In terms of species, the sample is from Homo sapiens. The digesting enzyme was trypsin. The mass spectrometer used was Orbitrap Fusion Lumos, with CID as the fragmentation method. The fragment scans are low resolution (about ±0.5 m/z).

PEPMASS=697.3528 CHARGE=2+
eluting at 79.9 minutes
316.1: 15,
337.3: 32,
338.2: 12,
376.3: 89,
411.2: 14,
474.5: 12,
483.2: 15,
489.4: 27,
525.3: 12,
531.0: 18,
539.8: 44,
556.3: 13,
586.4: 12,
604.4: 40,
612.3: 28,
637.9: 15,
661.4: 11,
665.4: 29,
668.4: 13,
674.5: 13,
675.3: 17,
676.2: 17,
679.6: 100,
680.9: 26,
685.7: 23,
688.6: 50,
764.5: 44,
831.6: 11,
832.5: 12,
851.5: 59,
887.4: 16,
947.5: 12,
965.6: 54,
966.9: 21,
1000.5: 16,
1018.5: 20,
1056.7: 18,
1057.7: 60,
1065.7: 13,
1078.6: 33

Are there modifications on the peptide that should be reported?
Yes, list carbamidomethylation on C6 and a TMT 6/10/11-plex tag on K9.

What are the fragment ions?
{"376.3": "y1 +K[+229.1629]", "489.4": "y2 +L", "604.4": "y3 +D", "764.5": "y4 +C[+57.0215]", "851.5": "y5 +S", "965.6": "y6 +N", "1078.6": "y7 +L", "539.8": "y7(2+)", "316.1": "b2 +EW", "1018.5": "b8", "586.4": "y3-H2O", "947.5": "y6-H2O", "531.0": "y7-H2O(2+)", "411.2": "b3-H2O", "525.3": "b4-H2O", "612.3": "b5-H2O", "887.4": "b7-H2O", "1000.5": "b8-H2O", "688.6": "parent-H2O(2+)"}

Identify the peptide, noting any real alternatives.
EWLNSC[+57.0215]DLK[+229.1629], very high

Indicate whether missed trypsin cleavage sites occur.
It has none.

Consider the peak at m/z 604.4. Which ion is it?
The annotation at m/z 604.4 is y3, which stands for the last 3 residues (DLK), charge 1+.